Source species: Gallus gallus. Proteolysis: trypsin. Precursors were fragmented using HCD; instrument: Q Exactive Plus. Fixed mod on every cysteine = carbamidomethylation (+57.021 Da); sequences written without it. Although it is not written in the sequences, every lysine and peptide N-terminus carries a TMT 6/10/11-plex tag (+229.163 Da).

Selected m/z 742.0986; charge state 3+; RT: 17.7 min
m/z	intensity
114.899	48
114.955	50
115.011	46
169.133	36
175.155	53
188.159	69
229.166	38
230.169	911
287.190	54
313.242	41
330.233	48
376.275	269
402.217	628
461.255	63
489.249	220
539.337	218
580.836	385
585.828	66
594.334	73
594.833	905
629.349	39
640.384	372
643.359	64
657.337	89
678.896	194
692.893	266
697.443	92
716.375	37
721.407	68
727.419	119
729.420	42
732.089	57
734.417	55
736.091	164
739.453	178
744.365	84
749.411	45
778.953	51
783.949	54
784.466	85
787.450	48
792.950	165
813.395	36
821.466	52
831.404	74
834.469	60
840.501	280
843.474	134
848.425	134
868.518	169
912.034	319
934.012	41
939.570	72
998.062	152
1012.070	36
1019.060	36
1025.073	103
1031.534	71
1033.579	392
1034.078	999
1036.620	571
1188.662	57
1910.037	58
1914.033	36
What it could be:
1) GDSPASSKPVTVTYK (prob. 0.99)
PTMs: only the fixed ones | Calculated monoisotopic mass: 2223.2719 Da | Explained intensity: 65% | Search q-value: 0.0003 | Protein match: Fibronectin (FN1, P11722) | Position in protein: 1620-1634 | Taxon: Gallus gallus | Measured neutral mass: 2223.274 Da | Order not shown by the fragments: P4-A5
Fragment ions:
- 230.169: whole tag
- 594.833: b8^2+
- 402.217: b2
- 1036.620: y7
- 640.384: y3
- 912.034: y13^2+
- 840.501: y5
- 376.275: y1
- 692.893: b10^2+
- 489.249: b3
- 539.337: y2
- 739.453: y4
- 868.518: y12^2+
- 792.950: b12^2+
- 736.091: parent-18^3+
- 843.474: b13^2+
- 697.443: y8^2+
- 657.337: b5
- 784.466: y10^2+
- 744.365: b6
- 831.404: b7
- 939.570: y6
- 585.828: b8-18^2+
- 643.359: b9^2+
- 461.255: a3
- 834.469: b13-18^2+
- 1188.662: b8
- 734.417: b11-18^2+
- 287.190: b1
- 783.949: b12-18^2+
- 716.375: a6
- 813.395: b7-18